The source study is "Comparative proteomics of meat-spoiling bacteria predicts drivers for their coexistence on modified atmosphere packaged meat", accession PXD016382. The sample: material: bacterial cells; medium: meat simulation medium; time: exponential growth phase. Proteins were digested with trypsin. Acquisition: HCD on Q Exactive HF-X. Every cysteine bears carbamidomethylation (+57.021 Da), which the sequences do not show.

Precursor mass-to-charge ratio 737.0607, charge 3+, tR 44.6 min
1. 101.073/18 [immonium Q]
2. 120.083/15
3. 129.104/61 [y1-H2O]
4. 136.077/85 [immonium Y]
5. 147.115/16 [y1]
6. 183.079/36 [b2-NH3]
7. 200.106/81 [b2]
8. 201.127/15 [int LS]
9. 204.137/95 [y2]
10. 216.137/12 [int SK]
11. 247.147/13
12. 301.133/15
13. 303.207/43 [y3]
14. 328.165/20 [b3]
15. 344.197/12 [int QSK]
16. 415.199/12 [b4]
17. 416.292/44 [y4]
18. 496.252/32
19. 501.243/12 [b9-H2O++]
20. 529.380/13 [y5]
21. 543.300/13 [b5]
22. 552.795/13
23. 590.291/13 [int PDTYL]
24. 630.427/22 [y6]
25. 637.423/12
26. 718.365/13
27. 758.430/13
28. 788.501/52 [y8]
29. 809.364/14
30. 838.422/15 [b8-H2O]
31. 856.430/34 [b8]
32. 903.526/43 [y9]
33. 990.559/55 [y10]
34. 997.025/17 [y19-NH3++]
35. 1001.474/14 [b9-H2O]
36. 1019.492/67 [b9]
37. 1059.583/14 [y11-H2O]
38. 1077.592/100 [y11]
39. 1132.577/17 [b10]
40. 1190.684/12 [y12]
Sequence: AQQSKPDTYLSSDGTTILVGK
Chance of being right: 0.99
Calculated monoisotopic mass: 2208.1274 Da
Share of listed intensity explained: 88%
Bonds covered: 16 of 20
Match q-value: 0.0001
Source protein: Rqc2 homolog RqcH (rqcH, A0AAW9JNA7)
Residues: 443-463
Taxon: Carnobacterium maltaromaticum
Neutral mass: 2208.160 Da